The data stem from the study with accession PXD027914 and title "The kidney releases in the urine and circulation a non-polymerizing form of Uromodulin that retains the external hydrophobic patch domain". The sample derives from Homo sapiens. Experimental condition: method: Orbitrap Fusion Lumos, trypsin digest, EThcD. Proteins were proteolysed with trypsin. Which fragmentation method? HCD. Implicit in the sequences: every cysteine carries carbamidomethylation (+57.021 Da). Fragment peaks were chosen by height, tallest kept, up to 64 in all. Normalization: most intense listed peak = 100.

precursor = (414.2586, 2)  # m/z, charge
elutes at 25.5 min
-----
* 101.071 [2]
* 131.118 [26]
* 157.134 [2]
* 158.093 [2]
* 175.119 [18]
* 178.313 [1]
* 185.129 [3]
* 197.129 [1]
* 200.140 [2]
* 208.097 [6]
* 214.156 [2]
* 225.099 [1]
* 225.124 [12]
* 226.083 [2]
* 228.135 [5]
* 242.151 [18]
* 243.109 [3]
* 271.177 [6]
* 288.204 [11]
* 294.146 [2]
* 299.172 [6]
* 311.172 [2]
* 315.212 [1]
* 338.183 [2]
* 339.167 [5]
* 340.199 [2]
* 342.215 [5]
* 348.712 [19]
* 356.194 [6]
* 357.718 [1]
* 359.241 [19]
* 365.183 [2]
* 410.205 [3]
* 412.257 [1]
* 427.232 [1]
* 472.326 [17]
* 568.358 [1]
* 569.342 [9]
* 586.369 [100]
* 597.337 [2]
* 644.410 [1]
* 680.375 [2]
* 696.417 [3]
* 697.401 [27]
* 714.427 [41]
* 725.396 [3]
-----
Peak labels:
y1 175.12
y2 288.20
y3 359.24
y4 472.33
y5 586.37
y6 714.43
y6^2 357.72
b2 242.15
b3 356.19
y1-NH3 158.09
y2-NH3 271.18
y3-NH3 342.22
y5-NH3 569.34
y6-NH3 697.40
b2-NH3 225.12
b3-H2O 338.18
b3-NH3 339.17
a2 214.16
internal-LA-CO 157.13
internal-LA 185.13
internal-NL-CO 200.14
internal-NL 228.14
internal-QN 243.11
internal-NLA 299.17
internal-NLAL 412.26
internal-QNLA 427.23
Imm-Q 101.07
Top candidate: IQNLALR
Confidence in the match: high
Other possibilities: none found
Molecular formula: C36H66N12O10
Error: +0.2 ppm
Explained intensity: 80%
Bond coverage: 6 of 6
Organism: Homo sapiens
Observed mass: 826.503 Da
Peptide ends: one end was not made by the enzyme
Order not fixed by the main ion series: none